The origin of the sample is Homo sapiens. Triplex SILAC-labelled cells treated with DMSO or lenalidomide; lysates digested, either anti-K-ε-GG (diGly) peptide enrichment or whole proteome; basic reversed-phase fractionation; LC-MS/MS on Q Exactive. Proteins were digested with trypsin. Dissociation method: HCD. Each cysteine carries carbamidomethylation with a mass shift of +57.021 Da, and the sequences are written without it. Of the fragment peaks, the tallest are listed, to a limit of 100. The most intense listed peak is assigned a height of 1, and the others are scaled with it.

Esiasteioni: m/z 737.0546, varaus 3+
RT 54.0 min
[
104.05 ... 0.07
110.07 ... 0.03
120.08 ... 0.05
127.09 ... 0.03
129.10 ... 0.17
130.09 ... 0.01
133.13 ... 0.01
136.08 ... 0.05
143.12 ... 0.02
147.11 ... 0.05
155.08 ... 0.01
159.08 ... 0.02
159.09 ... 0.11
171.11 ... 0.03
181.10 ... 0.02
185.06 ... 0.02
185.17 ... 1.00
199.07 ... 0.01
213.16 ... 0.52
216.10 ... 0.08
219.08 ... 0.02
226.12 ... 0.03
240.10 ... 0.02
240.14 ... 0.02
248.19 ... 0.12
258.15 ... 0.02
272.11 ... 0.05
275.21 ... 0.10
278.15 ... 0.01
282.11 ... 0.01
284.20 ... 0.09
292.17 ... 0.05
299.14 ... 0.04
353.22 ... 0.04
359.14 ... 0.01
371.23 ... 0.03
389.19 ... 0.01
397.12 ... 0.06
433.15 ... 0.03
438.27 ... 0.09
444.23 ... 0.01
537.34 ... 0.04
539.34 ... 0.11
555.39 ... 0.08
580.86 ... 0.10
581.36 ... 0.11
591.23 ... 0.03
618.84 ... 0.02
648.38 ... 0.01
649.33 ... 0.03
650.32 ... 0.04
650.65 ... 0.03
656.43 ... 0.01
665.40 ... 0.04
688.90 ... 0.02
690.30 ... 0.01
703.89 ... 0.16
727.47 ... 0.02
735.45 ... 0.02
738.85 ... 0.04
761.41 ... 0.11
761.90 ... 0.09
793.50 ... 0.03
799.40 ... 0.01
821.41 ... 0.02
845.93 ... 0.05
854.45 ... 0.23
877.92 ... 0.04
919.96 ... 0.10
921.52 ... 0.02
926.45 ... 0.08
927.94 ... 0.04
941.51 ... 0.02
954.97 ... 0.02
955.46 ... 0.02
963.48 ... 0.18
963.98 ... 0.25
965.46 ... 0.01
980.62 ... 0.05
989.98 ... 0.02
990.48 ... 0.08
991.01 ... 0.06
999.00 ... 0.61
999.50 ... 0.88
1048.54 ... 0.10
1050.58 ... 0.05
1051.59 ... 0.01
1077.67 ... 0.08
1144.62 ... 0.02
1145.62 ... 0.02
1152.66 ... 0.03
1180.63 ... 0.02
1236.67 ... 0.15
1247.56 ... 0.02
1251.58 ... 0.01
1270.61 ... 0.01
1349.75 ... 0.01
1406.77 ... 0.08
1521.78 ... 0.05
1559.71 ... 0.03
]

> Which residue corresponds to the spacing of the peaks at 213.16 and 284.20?
Here the gap is 71.04, a match for alanine (A) with its residue mass of 71.04.

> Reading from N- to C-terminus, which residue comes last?
K = lysine.

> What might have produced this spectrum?
IVASMWDGLGEEQKQVYKK
Estimated probability: 99%

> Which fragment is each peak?
185.17 a2 | 999.50 y17++ isotope | 999.00 y17++ | 213.16 b2 | 963.98 y16++ isotope | 854.45 y14++ | 963.48 y16++ | 129.10 y1-H2O | 703.89 y12++ | 1236.67 y10 | 159.09 W immonium | 761.41 y13++ | 1048.54 y18++ | 919.96 y15++ | 275.21 y2 | 284.20 b3 | 438.27 y3 | 990.48 y17-NH3++ | 1406.77 y12 | 104.05 M immonium | 845.93 y14-NH3++ | 292.17 internal-YK | 147.11 y1 | 136.08 Y immonium | 353.22 b4-H2O | 665.40 y5 | 537.34 y4 | 171.11 internal-VA | 371.23 b4 | 433.15 internal-MWD | 793.50 y6 | 159.08 internal-AS | 240.14 internal-VAS-H2O | 219.08 internal-SM | 143.12 internal-VA-CO | 954.97 y16-NH3++ | 989.98 y17-H2O++ | 258.15 internal-VAS | 618.84 y10++ | 389.19 internal-VASM | 1349.75 y11 | 648.38 y5-NH3 | 359.14 internal-WDG | 130.09 y1-NH3